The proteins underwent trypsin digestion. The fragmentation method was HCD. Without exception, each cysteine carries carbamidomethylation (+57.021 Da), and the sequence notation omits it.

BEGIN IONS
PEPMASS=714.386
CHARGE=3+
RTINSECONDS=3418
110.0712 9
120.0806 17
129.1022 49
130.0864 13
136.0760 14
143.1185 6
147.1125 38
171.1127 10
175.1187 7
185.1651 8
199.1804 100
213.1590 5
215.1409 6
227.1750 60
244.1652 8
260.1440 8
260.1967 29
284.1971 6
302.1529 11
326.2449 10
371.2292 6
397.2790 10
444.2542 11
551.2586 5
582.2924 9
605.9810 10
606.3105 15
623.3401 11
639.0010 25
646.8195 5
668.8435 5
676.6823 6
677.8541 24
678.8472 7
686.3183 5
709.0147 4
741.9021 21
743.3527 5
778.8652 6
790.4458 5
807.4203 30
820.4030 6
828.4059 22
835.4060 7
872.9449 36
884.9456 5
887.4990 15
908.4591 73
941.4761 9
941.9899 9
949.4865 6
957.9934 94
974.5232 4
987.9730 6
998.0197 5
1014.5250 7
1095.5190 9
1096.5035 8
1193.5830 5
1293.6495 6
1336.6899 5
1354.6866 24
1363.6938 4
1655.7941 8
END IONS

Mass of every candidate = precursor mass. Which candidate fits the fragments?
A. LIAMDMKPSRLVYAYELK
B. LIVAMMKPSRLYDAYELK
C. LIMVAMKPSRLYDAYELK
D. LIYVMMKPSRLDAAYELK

Candidate B, LIVAMMKPSRLYDAYELK. Matched b and y ions per candidate: 8 for A, 16 for B, 12 for C and 8 for D.

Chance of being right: 99%
Fragment assignments:
129.10 y1-H2O
130.09 y1-NH3
136.08 imm(Y)
143.12 internal VA-CO
147.11 y1
171.11 internal VA
185.17 internal IV-CO
199.18 a2
213.16 internal IV
227.18 b2
260.14 internal MK
260.20 y2
284.20 internal IVA
302.15 internal VAM
326.24 b3
371.23 y3-H2O
397.28 b4
606.31 y5-NH3
623.34 y5
639.00 y16³⁺
668.84 y11-H2O²⁺
677.85 y11²⁺
741.90 y12²⁺
807.42 y13²⁺
872.94 y14²⁺
908.46 y15²⁺
941.48 b16²⁺
949.49 y16-NH3²⁺
957.99 y16²⁺
998.02 b17²⁺
1014.53 y8
1336.69 y11-H2O
1354.69 y11